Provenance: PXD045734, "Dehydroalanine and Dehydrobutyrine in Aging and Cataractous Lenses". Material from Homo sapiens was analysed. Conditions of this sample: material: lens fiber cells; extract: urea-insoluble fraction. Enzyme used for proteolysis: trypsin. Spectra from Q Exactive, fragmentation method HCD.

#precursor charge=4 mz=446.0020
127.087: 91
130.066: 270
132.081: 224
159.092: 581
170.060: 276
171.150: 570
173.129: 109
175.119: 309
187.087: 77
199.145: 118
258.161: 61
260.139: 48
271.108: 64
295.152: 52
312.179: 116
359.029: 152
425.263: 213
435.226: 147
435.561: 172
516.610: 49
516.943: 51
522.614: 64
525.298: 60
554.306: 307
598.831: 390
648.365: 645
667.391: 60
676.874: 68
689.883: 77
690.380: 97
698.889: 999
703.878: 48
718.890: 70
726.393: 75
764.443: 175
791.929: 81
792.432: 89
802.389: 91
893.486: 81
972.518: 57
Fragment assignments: 159.092 is W immonium; 171.150 is a(2); 175.119 is y(1); 199.145 is b(2); 295.152 is y(2)-NH3; 312.179 is y(2); 425.263 is y(3); 525.298 is y(8) 2+; 554.306 is y(4); 598.831 is y(9) 2+; 648.365 is y(10) 2+; 667.391 is y(5); 689.883 is y(11)-H2O 2+; 690.380 is y(11)-NH3 2+; 698.889 is y(11) 2+; 764.443 is y(6); 791.929 is y(12) 2+; 792.432 is y(12) 2+ isotope; 893.486 is y(7)
Candidates:
- VVWTVFREPIQ(deam)LHR | 99%
PTMs: deamidation on Q11
Elemental formula: C84H129N23O20
Precursor mass error: +0.3 ppm
Explained intensity: 69%
Bond coverage: 12 of 13
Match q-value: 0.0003
Source protein: Carbonic anhydrase 4 (CA4, P22748)
Position in protein: 233-246
Neutral mass: 1779.979 Da
Residues whose order the peaks leave open: none